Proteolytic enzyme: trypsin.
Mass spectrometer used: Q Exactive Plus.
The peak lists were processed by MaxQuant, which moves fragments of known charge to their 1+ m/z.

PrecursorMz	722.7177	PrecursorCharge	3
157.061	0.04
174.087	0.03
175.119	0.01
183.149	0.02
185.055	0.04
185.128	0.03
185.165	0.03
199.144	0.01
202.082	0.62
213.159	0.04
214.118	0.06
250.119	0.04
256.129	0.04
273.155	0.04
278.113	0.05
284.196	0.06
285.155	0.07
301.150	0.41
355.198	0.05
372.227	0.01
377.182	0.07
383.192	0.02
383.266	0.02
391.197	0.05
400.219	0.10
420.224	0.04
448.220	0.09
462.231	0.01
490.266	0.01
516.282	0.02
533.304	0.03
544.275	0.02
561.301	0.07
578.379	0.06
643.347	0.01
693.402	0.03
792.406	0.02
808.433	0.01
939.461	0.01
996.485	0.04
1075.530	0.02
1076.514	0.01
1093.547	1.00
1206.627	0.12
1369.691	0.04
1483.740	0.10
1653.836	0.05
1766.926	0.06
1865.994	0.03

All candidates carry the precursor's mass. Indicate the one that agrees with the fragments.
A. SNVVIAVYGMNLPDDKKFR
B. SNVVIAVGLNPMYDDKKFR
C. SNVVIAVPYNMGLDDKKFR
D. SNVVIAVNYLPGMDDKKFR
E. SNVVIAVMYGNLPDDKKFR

Answer: D, SNVVIAVNYLPGMDDKKFR. Count of matched b and y ions: 11 for A, 11 for B, 11 for C, 16 for D and 11 for E.

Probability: 99%
Matched peaks: 174.087 = a2, 175.119 = y1, 185.055 = b2-NH3, 185.128 = internal IA, 185.165 = internal VI-CO, 199.144 = internal VV, 202.082 = b2, 213.159 = internal VI, 214.118 = internal NV, 250.119 = internal NY-CO, 273.155 = a3, 278.113 = internal NY, 284.196 = internal VIA, 285.155 = internal AVN, 301.150 = b3, 372.227 = a4, 377.182 = internal VNY, 383.192 = b4-NH3, 383.266 = internal VVIA, 391.197 = internal NYL, 400.219 = b4, 448.220 = internal AVNY, 490.266 = internal VNYL, 578.379 = y4, 693.402 = y5, 808.433 = y6, 939.461 = y7, 996.485 = y8, 1075.530 = y9-H2O, 1076.514 = y9-NH3, 1093.547 = y9, 1206.627 = y10, 1369.691 = y11, 1483.740 = y12, 1653.836 = y14, 1766.926 = y15, 1865.994 = y16